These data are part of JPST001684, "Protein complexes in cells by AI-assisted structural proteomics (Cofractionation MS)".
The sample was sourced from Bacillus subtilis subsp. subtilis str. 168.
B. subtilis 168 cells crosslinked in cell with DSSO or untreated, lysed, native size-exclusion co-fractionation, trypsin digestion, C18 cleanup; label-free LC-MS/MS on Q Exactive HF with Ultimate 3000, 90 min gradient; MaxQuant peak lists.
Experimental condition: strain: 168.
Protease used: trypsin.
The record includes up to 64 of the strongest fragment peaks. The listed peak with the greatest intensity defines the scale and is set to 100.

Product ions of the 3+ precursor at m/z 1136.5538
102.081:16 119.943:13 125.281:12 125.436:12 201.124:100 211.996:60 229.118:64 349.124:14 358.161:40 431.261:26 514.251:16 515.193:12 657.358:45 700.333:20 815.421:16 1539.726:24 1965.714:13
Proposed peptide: DIEVGWIVDEANDVITVHESEIESAPEGVQK - very likely, 90%
Modified residues: none
Formula: C148H231N37O55
Monoisotopic mass: 3406.6416 Da
Error: -0.6 ppm
Bonds covered: 8 of 30
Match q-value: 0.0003
Protein's organism: Bacillus subtilis
Assignments:
- a2, 201.124
- b2, 229.118
- b3, 358.161
- y4, 431.261
- b5, 514.251
- y6, 657.358
- b6, 700.333
- y8, 815.421
- y14, 1539.726